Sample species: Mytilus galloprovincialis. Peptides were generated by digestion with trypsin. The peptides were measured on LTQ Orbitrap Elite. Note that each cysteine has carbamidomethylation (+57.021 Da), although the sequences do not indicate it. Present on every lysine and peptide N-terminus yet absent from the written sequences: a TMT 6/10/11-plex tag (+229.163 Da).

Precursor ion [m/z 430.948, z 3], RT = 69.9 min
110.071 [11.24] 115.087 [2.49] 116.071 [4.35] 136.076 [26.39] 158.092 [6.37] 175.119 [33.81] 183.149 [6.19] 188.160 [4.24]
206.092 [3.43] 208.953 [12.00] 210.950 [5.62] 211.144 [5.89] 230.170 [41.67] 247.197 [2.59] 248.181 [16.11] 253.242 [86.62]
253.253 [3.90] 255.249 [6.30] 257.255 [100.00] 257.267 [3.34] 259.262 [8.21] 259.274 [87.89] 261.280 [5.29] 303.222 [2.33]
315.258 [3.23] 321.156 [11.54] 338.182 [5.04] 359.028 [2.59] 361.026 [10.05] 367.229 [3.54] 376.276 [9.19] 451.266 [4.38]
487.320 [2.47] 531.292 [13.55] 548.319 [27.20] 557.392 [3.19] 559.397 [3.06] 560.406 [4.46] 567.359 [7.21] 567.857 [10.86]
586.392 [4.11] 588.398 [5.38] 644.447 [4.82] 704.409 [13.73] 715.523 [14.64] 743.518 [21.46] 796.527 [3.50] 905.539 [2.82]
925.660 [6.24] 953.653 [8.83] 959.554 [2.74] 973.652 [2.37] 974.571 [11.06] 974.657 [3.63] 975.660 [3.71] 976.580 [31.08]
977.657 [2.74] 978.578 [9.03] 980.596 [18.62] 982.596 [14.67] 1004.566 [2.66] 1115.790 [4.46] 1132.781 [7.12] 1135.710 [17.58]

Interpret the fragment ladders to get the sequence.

The neutral mass calculated from the precursor m/z 430.948 and charge 3+ is 1289.822 Da.

Reading the y ions from the C-terminus, with water plus a proton (19.018) as the start:
y1 175.119: +156.101 = R
y2 338.182: +163.063 = Y
y3 451.266: +113.084 = L/I
y4 548.319: +97.053 = P
y(n) 704.409: +156.090 = a gap, perhaps R, or G + V
Last y ion to whole peptide (MH+): 586.42 = K(+229.16) with the terminal +229.16

Stepping through the b ions from the N-terminus, beginning from a proton (1.007):
b2 644.447: +643.440 = a gap, perhaps G + K(+229.16), after taking off the terminal +229.16
b3 743.518: +99.071 = V
b5 953.653: +210.135 = a gap, perhaps L/I + P
MH+ - H2O - last b ion: 319.17 = a gap, perhaps R + Y

Given the precursor mass, the b ion at 644.447 and the y ion at 704.409 break bonds that are 57.02 apart: G

KGVPLYR, calculated mass 1289.823 Da, is the peptide that was matched. The ladders do not distinguish L from I.

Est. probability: 0.99
Ion assignments: 230.170 (whole tag), 175.119 (y1), 548.319 (y4), 136.076 (Y immonium), 743.518 (b3), 715.523 (a3), 704.409 (y6), 531.292 (y4-NH3), 321.156 (y2-NH3), 953.653 (b5), 158.092 (y1-NH3), 925.660 (a5), 338.182 (y2), 644.447 (b2), 451.266 (y3)